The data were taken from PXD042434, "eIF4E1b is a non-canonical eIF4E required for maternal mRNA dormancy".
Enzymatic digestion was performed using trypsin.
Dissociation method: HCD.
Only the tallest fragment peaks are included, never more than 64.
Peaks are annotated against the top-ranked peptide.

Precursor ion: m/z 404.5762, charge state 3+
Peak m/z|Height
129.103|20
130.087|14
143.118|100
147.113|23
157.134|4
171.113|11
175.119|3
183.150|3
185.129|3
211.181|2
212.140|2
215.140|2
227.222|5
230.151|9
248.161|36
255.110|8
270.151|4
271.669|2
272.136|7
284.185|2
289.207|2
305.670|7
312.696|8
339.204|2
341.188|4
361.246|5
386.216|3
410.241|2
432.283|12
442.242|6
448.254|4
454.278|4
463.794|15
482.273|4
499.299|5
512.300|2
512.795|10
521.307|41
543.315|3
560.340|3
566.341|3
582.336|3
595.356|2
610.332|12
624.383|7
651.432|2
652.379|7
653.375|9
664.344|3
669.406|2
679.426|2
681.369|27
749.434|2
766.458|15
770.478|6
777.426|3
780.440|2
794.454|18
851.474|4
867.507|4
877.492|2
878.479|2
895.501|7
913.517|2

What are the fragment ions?
147.113 (y1 +K), 248.161 (y2 +T), 361.246 (y3 +I), 432.283 (y4 +A), 560.340 (y5 +Q), 770.478 (y7 +PL), 463.794 (y8^2 +R), 521.307 (y9^2 +D), 171.113 (b2 +GL), 442.242 (b4 +DR), 270.151 (b5^2 +P), 652.379 (b6 +L), 780.440 (b7 +Q), 851.474 (b8 +A), 129.103 (y1-H2O), 130.087 (y1-NH3), 230.151 (y2-H2O), 543.315 (y5-NH3), 271.669 (y5-H2O^2), 512.300 (y9-H2O^2), 512.795 (y9-NH3^2), 143.118 (a2), 624.383 (a6), 157.134 (internal AI-CO), 185.129 (internal AI), 215.140 (internal IT), 272.136 (internal DR), 339.204 (internal PLQ), 410.241 (internal PLQA), 482.273 (internal LDRP)

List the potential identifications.
- GLDRPLQAITK (high, 99%)